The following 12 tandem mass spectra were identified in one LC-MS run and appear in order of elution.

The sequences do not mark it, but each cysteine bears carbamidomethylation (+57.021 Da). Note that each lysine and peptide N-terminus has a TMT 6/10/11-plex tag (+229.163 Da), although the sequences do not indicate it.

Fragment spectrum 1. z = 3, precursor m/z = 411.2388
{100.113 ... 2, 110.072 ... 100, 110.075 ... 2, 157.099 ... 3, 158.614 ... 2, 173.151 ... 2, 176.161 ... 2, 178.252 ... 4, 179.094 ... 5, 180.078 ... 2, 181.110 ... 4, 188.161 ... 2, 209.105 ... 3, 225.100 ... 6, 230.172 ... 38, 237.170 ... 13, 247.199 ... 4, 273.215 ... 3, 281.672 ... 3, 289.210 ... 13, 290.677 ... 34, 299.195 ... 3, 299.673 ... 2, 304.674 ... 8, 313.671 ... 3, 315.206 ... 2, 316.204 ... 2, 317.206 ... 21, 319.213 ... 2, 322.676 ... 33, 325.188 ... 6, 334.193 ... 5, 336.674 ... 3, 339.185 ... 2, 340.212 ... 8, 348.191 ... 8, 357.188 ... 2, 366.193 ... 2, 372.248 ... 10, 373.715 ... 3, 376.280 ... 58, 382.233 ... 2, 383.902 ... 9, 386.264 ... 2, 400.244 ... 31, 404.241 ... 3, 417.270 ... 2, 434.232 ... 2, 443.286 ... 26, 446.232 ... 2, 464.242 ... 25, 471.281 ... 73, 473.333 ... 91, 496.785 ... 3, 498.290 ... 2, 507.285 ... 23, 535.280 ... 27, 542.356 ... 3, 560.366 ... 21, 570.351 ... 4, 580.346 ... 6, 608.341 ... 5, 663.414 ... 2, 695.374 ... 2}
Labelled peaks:
110.072,H immonium
473.333,y2
471.281,b3-CH4SO
376.280,y1
230.172,tag ion
400.244,b2-CH4SO
535.280,b3
464.242,b2
507.285,a3
317.206,b1
560.366,y3
289.210,a1
237.170,y2^2+
340.212,y4-H2O^2+
225.100,internal-HS
608.341,b4-CH4SO
181.110,internal-AH-CO
336.674,b4^2+
542.356,y3-H2O
209.105,internal-AH
695.374,b5-CH4SO
446.232,b2-H2O
Candidates, best first: {"SM(ox)AHSPK": "secure"}
Modifications: oxidation on M2; Precursor error: +12.1 ppm; Cleavages seen: 6 of 6; Taxon: Desulfitobacterium hafniense

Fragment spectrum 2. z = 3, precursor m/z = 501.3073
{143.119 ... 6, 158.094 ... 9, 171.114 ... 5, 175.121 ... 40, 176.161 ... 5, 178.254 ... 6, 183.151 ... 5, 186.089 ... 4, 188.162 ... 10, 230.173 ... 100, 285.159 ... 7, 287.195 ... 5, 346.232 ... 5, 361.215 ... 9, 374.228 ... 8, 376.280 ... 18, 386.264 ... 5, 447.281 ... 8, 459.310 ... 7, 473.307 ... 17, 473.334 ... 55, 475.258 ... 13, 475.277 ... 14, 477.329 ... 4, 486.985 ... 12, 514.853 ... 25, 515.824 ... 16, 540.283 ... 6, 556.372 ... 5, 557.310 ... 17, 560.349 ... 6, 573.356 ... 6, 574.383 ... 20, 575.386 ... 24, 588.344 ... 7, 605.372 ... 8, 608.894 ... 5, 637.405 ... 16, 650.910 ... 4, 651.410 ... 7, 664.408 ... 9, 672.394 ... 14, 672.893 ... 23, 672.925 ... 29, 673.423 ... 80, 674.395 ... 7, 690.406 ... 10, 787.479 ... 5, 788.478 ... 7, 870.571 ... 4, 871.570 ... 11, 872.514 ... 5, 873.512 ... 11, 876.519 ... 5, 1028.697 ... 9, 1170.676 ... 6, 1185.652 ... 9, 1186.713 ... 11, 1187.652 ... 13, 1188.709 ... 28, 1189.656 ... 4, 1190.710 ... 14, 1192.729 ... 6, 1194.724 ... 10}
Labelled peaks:
230.173,tag ion
175.121,y1
557.310,y5
473.307,b4^2+
475.258,b2
158.094,y1-NH3
361.215,b1
588.344,b3
560.349,a3
540.283,y5-NH3
Candidates, best first: {"MNIKPLGDR": "secure"}
Modifications: only the fixed ones; Precursor error: +9.9 ppm; Cleavages seen: 5 of 8; Taxon: Desulfitobacterium hafniense

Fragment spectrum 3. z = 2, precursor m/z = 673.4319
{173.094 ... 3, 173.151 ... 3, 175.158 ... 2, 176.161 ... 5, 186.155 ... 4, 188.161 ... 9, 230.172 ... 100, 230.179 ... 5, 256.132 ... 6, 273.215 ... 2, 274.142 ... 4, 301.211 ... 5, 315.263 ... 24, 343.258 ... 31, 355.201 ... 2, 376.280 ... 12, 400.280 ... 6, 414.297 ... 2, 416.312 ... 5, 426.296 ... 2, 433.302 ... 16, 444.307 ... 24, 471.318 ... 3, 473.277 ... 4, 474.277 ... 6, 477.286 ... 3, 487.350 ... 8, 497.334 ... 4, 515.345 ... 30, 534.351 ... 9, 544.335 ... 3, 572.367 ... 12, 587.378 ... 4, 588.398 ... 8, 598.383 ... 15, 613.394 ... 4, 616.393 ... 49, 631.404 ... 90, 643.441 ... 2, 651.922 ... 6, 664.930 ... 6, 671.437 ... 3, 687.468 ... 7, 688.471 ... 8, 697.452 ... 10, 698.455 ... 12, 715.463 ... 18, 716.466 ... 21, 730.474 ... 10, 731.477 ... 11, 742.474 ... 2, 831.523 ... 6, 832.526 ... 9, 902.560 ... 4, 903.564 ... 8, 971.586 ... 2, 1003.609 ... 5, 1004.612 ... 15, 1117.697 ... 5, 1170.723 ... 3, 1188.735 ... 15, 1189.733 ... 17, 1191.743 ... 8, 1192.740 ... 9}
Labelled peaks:
230.172,tag ion
631.404,y4
616.393,b4
343.258,b1
515.345,b3
315.263,a1
444.307,b2
715.463,b5
433.302,y2
598.383,b4-H2O
376.280,y1
730.474,y5
697.452,b5-H2O
534.351,y3
588.398,a4
487.350,a3
687.468,a5
256.132,internal-PTG
831.523,y6
416.312,a2
1003.609,y8
497.334,b3-H2O
902.560,y7
613.394,y4-H2O
274.142,internal-TAT
173.094,internal-TA
426.296,b2-H2O
355.201,internal-VPTG
Candidates, best first: {"LTATVPTGK": "secure"}
Modifications: only the fixed ones; Precursor error: +8.2 ppm; Cleavages seen: 8 of 8; Taxon: Desulfitobacterium hafniense

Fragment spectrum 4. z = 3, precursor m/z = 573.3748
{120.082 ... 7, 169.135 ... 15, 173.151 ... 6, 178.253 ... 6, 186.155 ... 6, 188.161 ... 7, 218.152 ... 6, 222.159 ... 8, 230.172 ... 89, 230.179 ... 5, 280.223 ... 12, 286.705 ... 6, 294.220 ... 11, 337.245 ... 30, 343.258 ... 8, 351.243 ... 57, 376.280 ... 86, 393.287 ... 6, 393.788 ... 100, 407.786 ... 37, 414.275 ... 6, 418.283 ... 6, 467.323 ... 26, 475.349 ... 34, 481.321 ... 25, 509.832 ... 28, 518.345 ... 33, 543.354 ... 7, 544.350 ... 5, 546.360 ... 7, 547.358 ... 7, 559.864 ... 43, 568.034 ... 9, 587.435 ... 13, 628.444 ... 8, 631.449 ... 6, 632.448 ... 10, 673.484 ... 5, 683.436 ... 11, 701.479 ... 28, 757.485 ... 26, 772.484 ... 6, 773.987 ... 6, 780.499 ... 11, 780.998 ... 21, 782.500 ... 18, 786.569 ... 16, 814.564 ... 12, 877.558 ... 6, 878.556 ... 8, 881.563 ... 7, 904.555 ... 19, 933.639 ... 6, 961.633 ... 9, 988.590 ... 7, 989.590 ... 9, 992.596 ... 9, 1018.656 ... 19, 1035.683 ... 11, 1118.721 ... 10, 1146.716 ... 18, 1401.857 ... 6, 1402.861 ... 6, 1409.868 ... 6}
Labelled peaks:
230.172,tag ion
376.280,y1
351.243,b2^2+
407.786,b3^2+
475.349,y2
701.479,b2
509.832,b5^2+
757.485,y5
481.321,b4^2+
1018.656,b5
904.555,y6
1146.716,b6
786.569,a3
587.435,b1
814.564,b3
294.220,b1^2+
683.436,y4-NH3
1118.721,a6
961.633,b4
120.082,F immonium
933.639,a4
286.705,y3^2+
673.484,a2
Candidates, best first: {"KNIFGQPVK": "secure"}
Modifications: only the fixed ones; Precursor error: +9.7 ppm; Cleavages seen: 8 of 8; Taxon: Desulfitobacterium hafniense

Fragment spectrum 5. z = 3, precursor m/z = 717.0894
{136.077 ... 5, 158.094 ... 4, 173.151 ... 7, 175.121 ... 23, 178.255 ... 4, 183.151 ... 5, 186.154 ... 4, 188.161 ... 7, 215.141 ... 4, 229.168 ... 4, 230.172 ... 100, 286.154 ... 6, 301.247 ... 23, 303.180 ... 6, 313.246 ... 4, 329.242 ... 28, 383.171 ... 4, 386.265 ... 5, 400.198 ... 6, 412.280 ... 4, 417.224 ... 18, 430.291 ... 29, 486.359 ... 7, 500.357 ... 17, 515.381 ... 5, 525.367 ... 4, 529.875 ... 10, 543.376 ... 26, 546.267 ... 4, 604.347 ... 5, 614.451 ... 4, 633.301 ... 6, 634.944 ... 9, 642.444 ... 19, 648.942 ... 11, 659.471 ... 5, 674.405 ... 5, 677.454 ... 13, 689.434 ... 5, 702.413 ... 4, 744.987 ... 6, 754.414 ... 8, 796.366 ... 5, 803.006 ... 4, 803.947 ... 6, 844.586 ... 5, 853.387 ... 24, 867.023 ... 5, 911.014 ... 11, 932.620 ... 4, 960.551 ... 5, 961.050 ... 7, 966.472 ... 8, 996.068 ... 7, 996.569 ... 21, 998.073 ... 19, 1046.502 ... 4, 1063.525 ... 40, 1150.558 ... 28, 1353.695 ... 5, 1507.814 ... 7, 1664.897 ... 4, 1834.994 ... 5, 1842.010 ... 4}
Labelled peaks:
230.172,tag ion
1063.525,y9
430.291,b2
1150.558,y10
329.242,b1
543.376,b3
853.387,y7
301.247,a1
175.121,y1
642.444,b4
417.224,y3
500.357,b5^2+
677.454,b9^2+
911.014,y14^2+
648.942,b8^2+
966.472,y8
754.414,y11^2+
1507.814,y11
400.198,y3-NH3
633.301,y5
803.947,y12^2+
286.154,y2-NH3
303.180,y2
515.381,a3
796.366,y6
136.077,Y immonium
867.023,b12^2+
158.094,y1-NH3
215.141,internal-TL
614.451,a4
412.280,b2-H2O
525.367,b3-H2O
546.267,y4
1046.502,y9-NH3
Candidates, best first: {"VTLVKSPIGYSENQR": "secure"}
Modifications: only the fixed ones; Precursor error: +7.2 ppm; Cleavages seen: 14 of 14; Taxon: Desulfitobacterium hafniense

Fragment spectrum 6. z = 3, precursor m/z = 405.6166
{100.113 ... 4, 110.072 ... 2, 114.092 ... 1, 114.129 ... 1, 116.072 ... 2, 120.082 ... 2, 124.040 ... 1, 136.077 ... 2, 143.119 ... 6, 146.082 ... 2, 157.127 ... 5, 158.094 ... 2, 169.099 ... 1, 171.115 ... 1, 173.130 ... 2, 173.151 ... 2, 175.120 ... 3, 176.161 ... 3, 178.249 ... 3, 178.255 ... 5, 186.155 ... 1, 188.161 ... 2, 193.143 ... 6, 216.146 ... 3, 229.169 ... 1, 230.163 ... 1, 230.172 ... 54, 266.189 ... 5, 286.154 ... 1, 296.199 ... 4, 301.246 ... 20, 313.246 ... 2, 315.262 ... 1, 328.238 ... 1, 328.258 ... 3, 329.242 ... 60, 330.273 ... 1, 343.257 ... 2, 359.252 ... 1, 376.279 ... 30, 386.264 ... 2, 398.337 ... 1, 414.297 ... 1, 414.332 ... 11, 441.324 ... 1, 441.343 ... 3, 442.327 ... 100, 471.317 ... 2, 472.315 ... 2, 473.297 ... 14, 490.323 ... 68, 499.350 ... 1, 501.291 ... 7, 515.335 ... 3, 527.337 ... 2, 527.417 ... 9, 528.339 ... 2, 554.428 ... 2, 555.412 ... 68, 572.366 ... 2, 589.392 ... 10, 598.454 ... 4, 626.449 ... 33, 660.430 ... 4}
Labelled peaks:
442.327,b2
490.323,y2
555.412,b3
329.242,b1
230.172,tag ion
626.449,b4
376.279,y1
301.246,a1
473.297,y2-NH3
414.332,a2
589.392,y3
527.417,a3
143.119,internal-AV-CO
660.430,y4
598.454,a4
572.366,y3-NH3
472.315,y2-H2O
171.115,internal-AV
359.252,y1-NH3
Candidates, best first: {"VIIAVNK": "secure"}
Modifications: only the fixed ones; Precursor error: +9.5 ppm; Cleavages seen: 6 of 6; Taxon: Desulfitobacterium hafniense

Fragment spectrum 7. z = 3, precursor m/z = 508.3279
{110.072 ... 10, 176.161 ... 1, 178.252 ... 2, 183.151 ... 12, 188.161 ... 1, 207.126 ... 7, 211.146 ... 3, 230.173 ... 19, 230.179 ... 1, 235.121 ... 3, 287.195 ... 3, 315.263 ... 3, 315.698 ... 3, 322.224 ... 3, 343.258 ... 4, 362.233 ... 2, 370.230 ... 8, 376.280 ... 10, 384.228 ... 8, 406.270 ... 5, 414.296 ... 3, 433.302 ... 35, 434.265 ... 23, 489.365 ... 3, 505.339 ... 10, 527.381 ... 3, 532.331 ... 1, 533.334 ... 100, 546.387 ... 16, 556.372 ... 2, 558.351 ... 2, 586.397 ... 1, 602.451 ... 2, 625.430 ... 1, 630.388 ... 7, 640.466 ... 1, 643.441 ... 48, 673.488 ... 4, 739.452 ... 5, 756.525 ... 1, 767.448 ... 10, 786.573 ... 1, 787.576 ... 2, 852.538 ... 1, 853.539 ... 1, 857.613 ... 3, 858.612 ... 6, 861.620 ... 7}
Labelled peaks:
533.334,b3
643.441,y4
433.302,y2
434.265,b2
230.173,tag ion
546.387,y3
183.151,internal-IP-CO
376.280,y1
505.339,a3
110.072,H immonium
767.448,b5
384.228,b5^2+
207.126,internal-PH-CO
630.388,b4
406.270,a2
739.452,a5
235.121,internal-PH
322.224,y4^2+
287.195,b1
211.146,internal-IP
756.525,y5
625.430,y4-H2O
Candidates, best first: {"GFVPHIPIGK": "secure"}
Modifications: only the fixed ones; Precursor error: +11.9 ppm; Cleavages seen: 9 of 9; Taxon: Desulfitobacterium hafniense

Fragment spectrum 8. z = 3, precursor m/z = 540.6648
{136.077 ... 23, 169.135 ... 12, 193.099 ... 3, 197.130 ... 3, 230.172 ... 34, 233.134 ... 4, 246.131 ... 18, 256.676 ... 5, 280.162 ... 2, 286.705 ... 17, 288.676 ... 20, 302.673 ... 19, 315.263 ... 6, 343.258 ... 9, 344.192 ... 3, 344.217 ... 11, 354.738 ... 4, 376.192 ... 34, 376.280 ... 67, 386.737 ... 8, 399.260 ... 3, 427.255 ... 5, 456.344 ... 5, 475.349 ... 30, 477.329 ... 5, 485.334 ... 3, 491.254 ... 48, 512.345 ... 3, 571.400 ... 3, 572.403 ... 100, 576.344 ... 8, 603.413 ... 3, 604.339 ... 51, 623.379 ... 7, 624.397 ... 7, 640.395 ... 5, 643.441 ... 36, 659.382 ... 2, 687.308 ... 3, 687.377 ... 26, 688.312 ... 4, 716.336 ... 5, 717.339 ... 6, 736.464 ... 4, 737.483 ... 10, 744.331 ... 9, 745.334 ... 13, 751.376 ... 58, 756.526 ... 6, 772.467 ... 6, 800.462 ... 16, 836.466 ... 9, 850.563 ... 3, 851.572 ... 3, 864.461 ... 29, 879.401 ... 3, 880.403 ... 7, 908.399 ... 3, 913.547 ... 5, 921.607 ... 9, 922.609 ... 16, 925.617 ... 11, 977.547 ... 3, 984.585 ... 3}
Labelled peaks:
572.403,y3
376.280,y1
751.376,b4
604.339,b3
491.254,b2
643.441,y4
230.172,tag ion
475.349,y2
864.461,b5
687.377,b4-CH4SO
286.705,y3^2+
800.462,b5-CH4SO
169.135,internal-PV-CO
344.217,b1
836.466,a5
576.344,a3
756.526,y5
913.547,b6-CH4SO
427.255,b2-CH4SO
984.585,b7-CH4SO
977.547,b6
197.130,internal-PV
Candidates, best first: {"NM(ox)IM(ox)ILAPVK": "secure"}
Modifications: oxidation on M2 and oxidation on M4; Precursor error: +10.5 ppm; Cleavages seen: 9 of 9; Taxon: Desulfitobacterium hafniense

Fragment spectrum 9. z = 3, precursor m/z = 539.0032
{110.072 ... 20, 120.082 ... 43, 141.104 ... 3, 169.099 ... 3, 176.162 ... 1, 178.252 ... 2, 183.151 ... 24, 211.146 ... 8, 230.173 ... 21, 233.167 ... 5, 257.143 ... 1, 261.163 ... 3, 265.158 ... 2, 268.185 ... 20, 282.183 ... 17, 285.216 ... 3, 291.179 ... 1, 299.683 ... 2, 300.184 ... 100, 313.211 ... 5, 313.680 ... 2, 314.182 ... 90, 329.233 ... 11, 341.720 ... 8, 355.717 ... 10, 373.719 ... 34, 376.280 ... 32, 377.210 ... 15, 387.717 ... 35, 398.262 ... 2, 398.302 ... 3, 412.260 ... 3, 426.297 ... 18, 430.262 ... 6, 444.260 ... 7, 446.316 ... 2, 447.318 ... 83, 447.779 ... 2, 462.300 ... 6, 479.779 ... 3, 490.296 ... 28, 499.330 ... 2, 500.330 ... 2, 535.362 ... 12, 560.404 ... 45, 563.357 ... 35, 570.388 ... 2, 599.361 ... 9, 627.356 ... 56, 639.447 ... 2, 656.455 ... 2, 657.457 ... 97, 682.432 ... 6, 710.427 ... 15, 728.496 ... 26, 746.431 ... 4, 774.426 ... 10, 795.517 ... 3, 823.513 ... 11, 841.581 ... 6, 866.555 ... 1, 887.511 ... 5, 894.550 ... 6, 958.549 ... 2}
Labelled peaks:
657.457,y4
314.182,b3^2+
447.318,y2
627.356,b3
560.404,y3
120.082,F immonium
387.717,b4^2+
563.357,y8^2+
376.280,y1
490.296,b2
728.496,y5
183.151,internal-PL-CO
230.173,tag ion
110.072,H immonium
426.297,b2-CH4SO
282.183,internal-LAP
710.427,b4-CH4SO
377.210,b1
329.233,y4^2+
823.513,b5-CH4SO
774.426,b4
599.361,a3
211.146,internal-PL
444.260,b5^2+
462.300,a2
894.550,b6-CH4SO
841.581,y6
233.167,internal-FL-CO
887.511,b5
746.431,a4
169.099,internal-AP
261.163,internal-FL
479.779,b6^2+
141.104,internal-AP-CO
958.549,b6
639.447,y4-H2O
Candidates, best first: {"M(ox)LHFLAPLAK": "secure"}
Modifications: oxidation on M1; Precursor error: +8.9 ppm; Cleavages seen: 9 of 9; Taxon: Desulfitobacterium hafniense

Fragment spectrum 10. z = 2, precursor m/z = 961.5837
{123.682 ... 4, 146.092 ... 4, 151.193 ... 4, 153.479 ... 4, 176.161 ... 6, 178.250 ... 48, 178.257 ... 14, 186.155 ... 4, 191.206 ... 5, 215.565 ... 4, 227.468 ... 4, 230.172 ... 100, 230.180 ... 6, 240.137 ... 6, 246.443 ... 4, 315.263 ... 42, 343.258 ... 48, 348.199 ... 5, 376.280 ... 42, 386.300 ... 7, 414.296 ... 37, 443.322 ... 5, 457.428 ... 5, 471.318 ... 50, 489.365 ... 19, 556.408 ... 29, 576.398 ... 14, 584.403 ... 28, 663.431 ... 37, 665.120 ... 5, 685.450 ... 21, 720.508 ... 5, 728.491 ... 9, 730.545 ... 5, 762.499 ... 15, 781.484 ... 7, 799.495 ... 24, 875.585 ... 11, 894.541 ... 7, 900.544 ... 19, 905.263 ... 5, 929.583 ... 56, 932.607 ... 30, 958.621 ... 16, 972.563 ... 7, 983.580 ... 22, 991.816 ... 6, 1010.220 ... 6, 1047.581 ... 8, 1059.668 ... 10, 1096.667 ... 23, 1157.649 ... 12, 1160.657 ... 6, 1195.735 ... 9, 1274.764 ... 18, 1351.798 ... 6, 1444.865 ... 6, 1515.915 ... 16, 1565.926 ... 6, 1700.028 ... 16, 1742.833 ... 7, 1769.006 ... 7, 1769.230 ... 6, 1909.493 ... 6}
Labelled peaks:
230.172,tag ion
929.583,parent-CH4SO^2+
471.318,b3
343.258,b1
315.263,a1
376.280,y1
414.296,b2
663.431,y4
556.408,a4
584.403,b4
799.495,b6
1096.667,b9-CH4SO
983.580,b8-CH4SO
685.450,b5
489.365,y2
900.544,b7
1274.764,y10-CH4SO
1515.915,y13-CH4SO
958.621,y7-CH4SO
762.499,y5
576.398,y3
875.585,y6
1059.668,y8-CH4SO
1195.735,b10-CH4SO
1047.581,b8
781.484,b6-H2O
386.300,a2
1444.865,y12-CH4SO
1160.657,b9
443.322,a3
Candidates, best first: {"IAGITNTM(ox)LVSSLK": "secure"}
Modifications: oxidation on M8; Precursor error: +10.6 ppm; Cleavages seen: 13 of 13; Taxon: Desulfitobacterium hafniense

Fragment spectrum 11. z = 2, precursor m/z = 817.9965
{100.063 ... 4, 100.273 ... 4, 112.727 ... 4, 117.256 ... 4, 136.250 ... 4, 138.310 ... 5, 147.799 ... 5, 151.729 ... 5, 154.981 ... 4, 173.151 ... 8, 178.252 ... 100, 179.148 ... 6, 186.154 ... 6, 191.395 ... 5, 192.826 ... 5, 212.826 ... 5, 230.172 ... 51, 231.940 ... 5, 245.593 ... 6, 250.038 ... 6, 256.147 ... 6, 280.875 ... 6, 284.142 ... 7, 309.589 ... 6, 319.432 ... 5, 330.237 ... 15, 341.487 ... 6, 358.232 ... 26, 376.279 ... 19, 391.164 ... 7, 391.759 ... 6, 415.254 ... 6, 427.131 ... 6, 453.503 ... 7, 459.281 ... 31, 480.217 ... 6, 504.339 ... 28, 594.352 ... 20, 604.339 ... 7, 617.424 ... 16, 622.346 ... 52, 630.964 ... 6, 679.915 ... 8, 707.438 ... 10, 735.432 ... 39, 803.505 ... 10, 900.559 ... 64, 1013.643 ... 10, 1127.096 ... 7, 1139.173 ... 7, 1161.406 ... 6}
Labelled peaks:
900.559,y5
622.346,b3
230.172,tag ion
735.432,b4
459.281,b2
504.339,y2
358.232,b1
594.352,a3
376.279,y1
617.424,y3
330.237,a1
803.505,y4
707.438,a4
1013.643,y6
284.142,internal-PW
604.339,b3-H2O
256.147,internal-PW-CO
Candidates, best first: {"QTYIPWLQK": "secure"}
Modifications: only the fixed ones; Precursor error: +11.4 ppm; Cleavages seen: 8 of 8

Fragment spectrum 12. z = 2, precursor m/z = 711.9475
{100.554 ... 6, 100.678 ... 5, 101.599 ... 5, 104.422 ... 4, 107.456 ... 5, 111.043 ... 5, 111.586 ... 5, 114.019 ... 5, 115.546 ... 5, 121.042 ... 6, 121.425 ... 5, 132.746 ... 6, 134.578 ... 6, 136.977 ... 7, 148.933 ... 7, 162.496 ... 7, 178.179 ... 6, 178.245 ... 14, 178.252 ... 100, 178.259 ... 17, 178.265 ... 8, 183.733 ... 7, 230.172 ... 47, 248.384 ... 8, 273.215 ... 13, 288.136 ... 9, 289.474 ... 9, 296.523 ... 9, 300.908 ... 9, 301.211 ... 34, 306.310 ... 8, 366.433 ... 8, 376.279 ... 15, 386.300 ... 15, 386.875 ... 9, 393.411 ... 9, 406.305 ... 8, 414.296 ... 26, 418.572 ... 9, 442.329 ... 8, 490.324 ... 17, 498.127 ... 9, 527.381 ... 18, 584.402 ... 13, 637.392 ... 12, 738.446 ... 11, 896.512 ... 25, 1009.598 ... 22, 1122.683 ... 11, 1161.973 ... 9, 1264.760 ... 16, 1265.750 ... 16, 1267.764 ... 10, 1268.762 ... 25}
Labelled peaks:
230.172,tag ion
301.211,b1
414.296,b2
896.512,y6
1009.598,y7
527.381,b3
490.324,y2
376.279,y1
386.300,a2
273.215,a1
584.402,b4
637.392,y3
1122.683,y8
738.446,y4
Candidates, best first: {"ALLGTTFNK": "secure"}
Modifications: only the fixed ones; Precursor error: +11.0 ppm; Cleavages seen: 8 of 8; Taxon: Desulfitobacterium hafniense

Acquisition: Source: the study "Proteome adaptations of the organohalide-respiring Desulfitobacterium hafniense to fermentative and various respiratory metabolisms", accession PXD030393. Species: Desulfitobacterium hafniense DCB-2. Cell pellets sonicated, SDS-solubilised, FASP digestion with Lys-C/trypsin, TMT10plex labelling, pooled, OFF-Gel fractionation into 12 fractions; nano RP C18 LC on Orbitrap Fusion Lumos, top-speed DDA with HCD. Digestion enzyme: trypsin. Acquisition details: instrument Orbitrap Fusion Lumos, fragmentation HCD.